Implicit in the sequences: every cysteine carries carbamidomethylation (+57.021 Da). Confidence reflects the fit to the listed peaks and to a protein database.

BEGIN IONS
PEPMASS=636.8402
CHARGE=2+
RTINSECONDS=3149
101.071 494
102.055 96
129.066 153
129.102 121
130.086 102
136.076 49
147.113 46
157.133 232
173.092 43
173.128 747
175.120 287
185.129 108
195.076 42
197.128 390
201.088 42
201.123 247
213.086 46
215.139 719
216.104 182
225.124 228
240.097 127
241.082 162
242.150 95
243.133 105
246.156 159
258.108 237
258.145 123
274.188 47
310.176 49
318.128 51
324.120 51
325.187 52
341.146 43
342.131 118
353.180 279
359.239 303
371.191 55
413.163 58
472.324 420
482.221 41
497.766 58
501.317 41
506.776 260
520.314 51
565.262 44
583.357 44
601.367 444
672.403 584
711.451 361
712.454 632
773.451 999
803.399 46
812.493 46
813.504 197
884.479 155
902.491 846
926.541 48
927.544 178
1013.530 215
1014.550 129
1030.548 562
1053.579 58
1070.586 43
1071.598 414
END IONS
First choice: EIQETAEILAR (0.99)
Modified residues: none
Precursor mass error: -4.9 ppm
Matched intensity: 61%
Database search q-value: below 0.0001
Protein: ATP-dependent Clp protease ATP-binding subunit (IGS65_003420, A0AAX1K4C1)
Location: 102-112
Measured neutral mass: 1271.666 Da
Peak identities:
ion	m/z
y7	773.45
y8	902.49
a2	215.14
y6	672.40
y9	1030.55
immonium Q	101.07
y5	601.37
y4	472.32
y3	359.24
y1	175.12
b3-H2O	353.18
y9-H2O^2	506.78
internal QE	258.11
internal LA-CO	157.13
b2-H2O	225.12
y9-NH3	1013.53
y2	246.16
y8-H2O	884.48
internal QE-H2O	240.10
internal LA	185.13
b2	243.13
a1	102.06
internal IQ	242.15
b3	371.19
y5-H2O	583.36
internal TA	173.09
internal AE	201.09
b4-H2O	482.22
Another precursor seems to contribute: SLGSNTPINIVR (2+), giving b2 201.12, b3 258.15, y2 274.19, y4 501.32, y6 711.45, y7 812.49, y8 926.54

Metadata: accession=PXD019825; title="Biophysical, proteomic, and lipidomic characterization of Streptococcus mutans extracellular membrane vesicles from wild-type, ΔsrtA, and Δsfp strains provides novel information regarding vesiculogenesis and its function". Organism: Streptococcus mutans serotype C. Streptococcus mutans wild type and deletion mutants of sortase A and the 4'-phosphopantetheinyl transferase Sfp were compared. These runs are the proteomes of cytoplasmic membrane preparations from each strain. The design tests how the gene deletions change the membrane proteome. Experimental condition: material: cytoplasmic membrane; medium: Terleckyj defined medium; genotype: srtA deletion. Enzymatic digestion was performed using trypsin. MS/MS acquired on Q Exactive HF.